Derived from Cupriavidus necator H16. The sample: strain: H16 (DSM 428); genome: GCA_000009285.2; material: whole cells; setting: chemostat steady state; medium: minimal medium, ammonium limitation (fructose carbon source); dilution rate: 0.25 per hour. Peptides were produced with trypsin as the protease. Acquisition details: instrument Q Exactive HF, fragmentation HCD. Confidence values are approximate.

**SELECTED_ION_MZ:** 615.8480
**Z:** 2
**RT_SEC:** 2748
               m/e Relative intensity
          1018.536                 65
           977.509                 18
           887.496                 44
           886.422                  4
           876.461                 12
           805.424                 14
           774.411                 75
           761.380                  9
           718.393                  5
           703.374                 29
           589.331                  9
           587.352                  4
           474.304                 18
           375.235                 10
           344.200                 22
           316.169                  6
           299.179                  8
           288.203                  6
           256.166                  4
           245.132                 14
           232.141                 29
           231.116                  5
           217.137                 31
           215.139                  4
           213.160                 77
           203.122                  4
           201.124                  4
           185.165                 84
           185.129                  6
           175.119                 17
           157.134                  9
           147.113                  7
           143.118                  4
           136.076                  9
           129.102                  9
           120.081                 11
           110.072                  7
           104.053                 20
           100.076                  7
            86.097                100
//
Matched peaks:
y1 175.12
y2 288.20
y3 375.24
y4 474.30
y5 589.33
y6 703.37
y7 774.41
y8 887.50
y9 1018.54
b2 213.16
b3 344.20
a2 185.17
LA-CO internal 157.13
LA internal 185.13
SL internal 201.12
VM-CO internal 203.12
ML-CO internal 217.14
VM internal 231.12
ML internal 245.13
MLA internal 316.17
imm(L/I) 86.10
imm(M) 104.05
Potential peptides: {"LVMLANDVSLR": "near certain"}
Modified residues: none; Elemental formula: C53H95N15O16S; Theoretical neutral mass: 1229.6802 Da; Backbone bonds with an ion: 9 of 10; Protein match: 2-Oxopent-4-enoate hydratase (mhpD2, Q0KFC6); Position in protein: 165-175; Species: Cupriavidus necator